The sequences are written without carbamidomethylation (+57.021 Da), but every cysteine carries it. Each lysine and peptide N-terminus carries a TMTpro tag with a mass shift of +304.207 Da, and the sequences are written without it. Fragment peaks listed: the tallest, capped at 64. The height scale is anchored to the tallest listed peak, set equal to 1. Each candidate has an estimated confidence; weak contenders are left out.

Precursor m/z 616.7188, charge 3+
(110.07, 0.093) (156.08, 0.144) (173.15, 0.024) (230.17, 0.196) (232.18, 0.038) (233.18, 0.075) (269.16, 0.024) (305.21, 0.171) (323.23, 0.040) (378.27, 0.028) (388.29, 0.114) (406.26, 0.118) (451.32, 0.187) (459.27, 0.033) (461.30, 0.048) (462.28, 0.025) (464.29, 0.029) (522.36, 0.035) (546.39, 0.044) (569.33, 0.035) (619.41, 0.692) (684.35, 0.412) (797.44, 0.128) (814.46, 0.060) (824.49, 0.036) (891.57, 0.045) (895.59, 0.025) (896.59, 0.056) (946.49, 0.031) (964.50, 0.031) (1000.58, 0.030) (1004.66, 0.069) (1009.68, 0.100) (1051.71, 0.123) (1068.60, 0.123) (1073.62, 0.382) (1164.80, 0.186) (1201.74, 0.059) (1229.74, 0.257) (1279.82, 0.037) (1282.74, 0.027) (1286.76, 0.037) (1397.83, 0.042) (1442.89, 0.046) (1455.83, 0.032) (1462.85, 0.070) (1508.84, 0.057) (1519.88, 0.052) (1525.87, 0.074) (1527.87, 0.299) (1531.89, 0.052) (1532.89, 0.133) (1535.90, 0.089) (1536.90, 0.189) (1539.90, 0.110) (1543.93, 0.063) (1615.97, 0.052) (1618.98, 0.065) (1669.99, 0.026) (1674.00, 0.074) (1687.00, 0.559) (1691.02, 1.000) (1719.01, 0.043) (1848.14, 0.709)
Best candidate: TYDIKPAK
P(correct): 0.99
Calculated mass: 1847.1338 Da
Share of listed intensity explained: 40%
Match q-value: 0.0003
Protein: Protein NipSnap homolog 3A isoform X2 (NIPSNAP3A, A0A9F5IWB8)
Position in protein: 52-59
Observed mass: 1847.135 Da
Stretches of unproven order: none
Peak assignments:
whole tag: 305.21
a1: 378.27
b1: 406.26
y1: 451.32
y2: 522.36
b2: 569.33
y3: 619.41
b3: 684.35
b4: 797.44
int YDIK: 824.49
y4: 1051.71
y5: 1164.80
a5: 1201.74
b5: 1229.74
y6: 1279.82
b7: 1397.83
y7: 1442.89
prec: 1848.14

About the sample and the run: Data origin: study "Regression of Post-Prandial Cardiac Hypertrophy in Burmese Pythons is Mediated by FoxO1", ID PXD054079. The material is from Python bivittatus. Experimental condition: material: heart ventricle tissue; mixed: pooled feeding timepoints (TMT multiplex). Digestion enzyme: trypsin. Instrument of acquisition: Q Exactive HF-X. The peak lists were processed by MaxQuant, which moves fragments of known charge to their 1+ m/z.